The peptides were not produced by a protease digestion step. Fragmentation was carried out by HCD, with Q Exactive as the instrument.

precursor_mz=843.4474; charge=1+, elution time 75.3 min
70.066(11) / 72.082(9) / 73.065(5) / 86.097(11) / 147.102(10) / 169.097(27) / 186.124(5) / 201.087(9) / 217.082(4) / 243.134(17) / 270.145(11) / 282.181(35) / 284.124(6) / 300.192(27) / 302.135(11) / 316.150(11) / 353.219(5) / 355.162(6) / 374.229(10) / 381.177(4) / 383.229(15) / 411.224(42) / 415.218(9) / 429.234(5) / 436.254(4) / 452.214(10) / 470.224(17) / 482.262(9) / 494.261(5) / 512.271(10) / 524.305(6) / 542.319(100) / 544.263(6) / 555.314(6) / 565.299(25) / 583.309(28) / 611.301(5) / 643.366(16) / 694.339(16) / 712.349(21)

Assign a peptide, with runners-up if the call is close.
AETPALEL
Confidence: very strong

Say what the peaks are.
374.23 = y3, 542.32 = y5, 643.37 = y6, 201.09 = b2, 302.14 = b3, 470.22 = b5, 583.31 = b6, 712.35 = b7, 243.13 = y2-H2O, 524.31 = y5-H2O, 381.18 = b4-H2O, 452.21 = b5-H2O, 565.30 = b6-H2O, 694.34 = b7-H2O, 555.31 = a6, 169.10 = internal PA, 270.15 = internal TPA, 282.18 = internal PAL, 383.23 = internal TPAL, 411.22 = internal PALE, 70.07 = immonium P, 86.10 = immonium L/I

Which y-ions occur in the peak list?
y3, y5 and y6.

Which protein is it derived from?
Negative elongation factor B (NELFB, Q8WX92), residues 562 to 569.

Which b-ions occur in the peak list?
b2, b3, b5, b6 and b7.